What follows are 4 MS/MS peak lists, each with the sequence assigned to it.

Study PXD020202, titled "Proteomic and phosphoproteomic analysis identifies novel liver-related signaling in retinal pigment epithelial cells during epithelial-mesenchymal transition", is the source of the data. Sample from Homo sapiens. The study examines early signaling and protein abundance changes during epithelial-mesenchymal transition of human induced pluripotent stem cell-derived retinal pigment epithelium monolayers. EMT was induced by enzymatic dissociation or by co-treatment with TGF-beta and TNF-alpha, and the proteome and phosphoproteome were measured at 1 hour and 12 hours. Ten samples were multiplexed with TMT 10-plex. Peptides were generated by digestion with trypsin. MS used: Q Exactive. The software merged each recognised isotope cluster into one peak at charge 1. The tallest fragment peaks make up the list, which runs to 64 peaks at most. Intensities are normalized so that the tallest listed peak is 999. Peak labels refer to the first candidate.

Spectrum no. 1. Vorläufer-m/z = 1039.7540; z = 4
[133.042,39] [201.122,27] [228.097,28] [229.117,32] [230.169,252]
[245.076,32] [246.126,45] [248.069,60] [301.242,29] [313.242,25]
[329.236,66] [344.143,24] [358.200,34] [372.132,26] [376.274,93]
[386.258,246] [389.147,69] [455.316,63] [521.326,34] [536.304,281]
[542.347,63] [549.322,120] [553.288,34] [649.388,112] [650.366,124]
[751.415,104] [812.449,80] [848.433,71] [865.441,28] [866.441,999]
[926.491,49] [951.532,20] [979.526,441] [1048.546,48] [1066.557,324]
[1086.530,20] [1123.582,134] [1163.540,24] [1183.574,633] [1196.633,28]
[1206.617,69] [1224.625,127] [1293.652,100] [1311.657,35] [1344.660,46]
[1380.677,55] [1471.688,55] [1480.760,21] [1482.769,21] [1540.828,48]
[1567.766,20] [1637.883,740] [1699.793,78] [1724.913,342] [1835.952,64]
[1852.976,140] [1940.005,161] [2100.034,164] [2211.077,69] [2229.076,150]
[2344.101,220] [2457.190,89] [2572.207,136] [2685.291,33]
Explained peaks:
y1 +K[+229.1629]: 376.274
y2 +C[+57.0215]: 536.304
y3 +I: 649.388
y4 +Y: 812.449
y5 +N: 926.491
y6 +C[+57.0215]: 1086.530
y7 +P: 1183.574
y8 +K[+229.1629]: 1540.828
y9 +P: 1637.883
y10 +S: 1724.913
y11 +Q: 1852.976
y12 +S: 1940.005
y13 +C[+57.0215]: 2100.034
y14 +E: 2229.076
y15 +D: 2344.101
y16 +L: 2457.190
y17 +D: 2572.207
y18 +I: 2685.291
b1 +[+229.1629]-V: 329.236
b2 +G: 386.258
b3 +Y: 549.322
b4 +T: 650.366
b5 +T: 751.415
b6 +D: 866.441
b7 +I: 979.526
b8 +S: 1066.557
b9 +G: 1123.582
b10 +T: 1224.625
b11 +S: 1311.657
b12 +C[+57.0215]: 1471.688
b14 +ID: 1699.793
y11-NH3: 1835.952
y14-H2O: 2211.077
y15-H2O 2+: 1163.540
b6-H2O: 848.433
b8-H2O: 1048.546
b10-H2O: 1206.617
b11-H2O: 1293.652
a1: 301.242
a3: 521.326
a7: 951.532
a10: 1196.633
internal IS: 201.122
internal DI: 229.117
internal DE: 245.076
internal SC[+57.0215]: 248.069
internal DLD: 344.143
internal PC[+57.0215]N: 372.132
internal C[+57.0215]ID: 389.147
internal PK[+229.1629]: 455.316
internal SPK[+229.1629]: 542.347
immonium C(cam): 133.042
tag ion: 230.169
Putative peptide: [+229.1629]-VGYTTDISGTSC[+57.0215]IDLDEC[+57.0215]SQSPK[+229.1629]PC[+57.0215]NYIC[+57.0215]K[+229.1629]
Conf.: 99%
Protein: Fibrillin-2 (FBN2, P35556); Measured neutral mass: 4154.987 Da; Residues the ladder does not order: none

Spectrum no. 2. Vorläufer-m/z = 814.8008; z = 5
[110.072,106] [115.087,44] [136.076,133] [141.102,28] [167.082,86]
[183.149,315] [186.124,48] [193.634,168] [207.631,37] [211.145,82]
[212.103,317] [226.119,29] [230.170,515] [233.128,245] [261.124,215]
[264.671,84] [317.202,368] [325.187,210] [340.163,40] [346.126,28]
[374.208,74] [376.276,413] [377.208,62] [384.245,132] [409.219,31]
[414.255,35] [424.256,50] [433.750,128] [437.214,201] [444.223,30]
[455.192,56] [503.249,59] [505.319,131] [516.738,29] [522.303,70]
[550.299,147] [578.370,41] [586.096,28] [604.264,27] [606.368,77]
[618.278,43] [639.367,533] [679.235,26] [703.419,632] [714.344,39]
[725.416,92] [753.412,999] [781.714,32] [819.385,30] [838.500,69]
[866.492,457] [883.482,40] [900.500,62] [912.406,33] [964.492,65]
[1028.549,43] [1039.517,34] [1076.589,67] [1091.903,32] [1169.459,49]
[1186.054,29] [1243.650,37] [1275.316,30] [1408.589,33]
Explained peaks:
y1 +K[+229.1629]: 376.276
y2 +E: 505.319
y3 +T: 606.368
y4 +P: 703.419
b1 +[+229.1629]-S: 317.202
b2 +P: 414.255
b4 +PQ: 639.367
b5 +N: 753.412
b6 +I: 866.492
y6-H3PO4: 900.500
y7-H3PO4: 1028.549
y9-H3PO4: 1243.650
y17-H3PO4 2+: 1039.517
a5: 725.416
a6: 838.500
internal IP-CO: 183.149
internal IP: 211.145
internal PN: 212.103
internal PQ: 226.119
internal PY-CO: 233.128
internal PY: 261.124
internal NIP: 325.187
internal PQN: 340.163
internal EDT: 346.126
internal PYL: 374.208
internal VPIN: 424.256
internal PPQN: 437.214
internal PYLE: 503.249
internal PPQNI: 550.299
internal PYLED: 618.278
internal PNPYLE: 714.344
immonium H: 110.072
immonium Y: 136.076
tag ion: 230.170
Putative peptide: [+229.1629]-SPPQNIPNPYLEDTVPINVC[+57.0215]GGHSQQQS[+79.9663]PTEK[+229.1629]
Conf.: 90%
Protein: Junctional cadherin 5-associated protein (JCAD, Q9P266); Measured neutral mass: 4068.968 Da; Residues the ladder does not order: P3-Q4, P7-S28

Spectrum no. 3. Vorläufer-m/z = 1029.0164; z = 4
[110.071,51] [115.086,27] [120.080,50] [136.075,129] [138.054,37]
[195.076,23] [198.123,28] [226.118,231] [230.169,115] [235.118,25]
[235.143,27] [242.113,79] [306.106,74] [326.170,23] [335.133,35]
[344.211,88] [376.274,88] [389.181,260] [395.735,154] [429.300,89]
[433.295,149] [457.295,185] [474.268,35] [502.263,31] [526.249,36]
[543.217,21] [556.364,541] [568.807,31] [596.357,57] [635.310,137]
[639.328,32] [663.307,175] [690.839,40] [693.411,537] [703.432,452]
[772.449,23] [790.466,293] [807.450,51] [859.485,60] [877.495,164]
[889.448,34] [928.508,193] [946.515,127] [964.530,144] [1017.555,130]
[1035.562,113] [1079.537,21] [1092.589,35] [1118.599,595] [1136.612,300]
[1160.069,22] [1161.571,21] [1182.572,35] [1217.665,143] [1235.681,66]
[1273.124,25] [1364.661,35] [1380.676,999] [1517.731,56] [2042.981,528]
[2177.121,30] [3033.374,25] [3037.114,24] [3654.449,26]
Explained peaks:
y1 +K[+229.1629]: 376.274
y2 +G: 433.295
y3 +Y: 596.357
y4 +P: 693.411
y5 +N: 807.450
y9: 1182.572
y11 +PT: 1380.676
y11 2+: 690.839
y12 +H: 1517.731
y17: 2042.981
y19 2+ +YL: 1160.069
b1 +[+229.1629]-N: 344.211
b2 +L: 457.295
b3 +V: 556.364
b4 +F: 703.432
b5 +S: 790.466
b6 +S: 877.495
b7 +S: 964.530
b8 +A: 1035.562
b9 +T: 1136.612
b10 +V: 1235.681
b5-H2O: 772.449
b6-H2O: 859.485
b7-H2O: 946.515
b8-H2O: 1017.555
b9-H2O: 1118.599
b10-H2O: 1217.665
a2: 429.300
internal PQ-CO: 198.123
internal PQ: 226.118
internal HP: 235.118
internal PLD: 326.170
internal YGN: 335.133
internal PQY: 389.181
internal PQYL: 502.263
internal PLDEA: 526.249
internal PLDEAH: 663.307
immonium H: 110.071
immonium F: 120.080
immonium Y: 136.075
tag ion: 230.169
Putative peptide: [+229.1629]-NLVFSSSATVYGNPQYLPLDEAHPTGGC[+57.0215]TNPYGK[+229.1629]
Conf.: 99%
Protein: UDP-glucose 4-epimerase (GALE, Q14376); Measured neutral mass: 4112.036 Da; Residues the ladder does not order: Y11-Q15, Y16-L17, P18-A22, P24-T25, G26-T29

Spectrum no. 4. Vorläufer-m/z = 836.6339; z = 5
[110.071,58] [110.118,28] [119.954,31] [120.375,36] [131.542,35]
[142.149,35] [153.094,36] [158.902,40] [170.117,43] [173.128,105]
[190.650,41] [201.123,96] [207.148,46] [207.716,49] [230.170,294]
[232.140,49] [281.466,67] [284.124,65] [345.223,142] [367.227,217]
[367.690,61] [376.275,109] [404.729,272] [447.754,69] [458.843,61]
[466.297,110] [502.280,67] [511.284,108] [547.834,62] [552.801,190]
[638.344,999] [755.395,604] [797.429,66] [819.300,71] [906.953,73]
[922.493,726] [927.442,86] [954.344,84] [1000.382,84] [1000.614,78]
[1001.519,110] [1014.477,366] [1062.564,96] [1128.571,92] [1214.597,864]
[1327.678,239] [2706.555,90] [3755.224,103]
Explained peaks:
y2 +GR: 232.140
y3 +I: 345.223
y6 +HC[+57.0215]I: 755.395
y8 +GD: 927.442
y9 +S: 1014.477
y11 +SL: 1214.597
y12 +I: 1327.678
b1 +[+229.1629]-H: 367.227
b2 +V: 466.297
b4 +GD: 638.344
b6 2+ +LG: 404.729
b7 +N: 922.493
b8 2+ +V: 511.284
b8-H2O 2+: 502.280
b9-H2O 2+: 552.801
internal VT-CO: 173.128
internal VT: 201.123
immonium H: 110.071
tag ion: 230.170
Putative peptide: [+229.1629]-HVGDLGNVTADK[+229.1629]DGVADVSIEDSVISLSGDHC[+57.0215]IIGR
Conf.: 90%
Protein: Superoxide dismutase [Cu-Zn] (SOD1, P00441); Measured neutral mass: 4178.133 Da; Residues the ladder does not order: G3-D4, L5-G6, T9-V24, S26-L27, G29-D30, H31-I33, G35-R36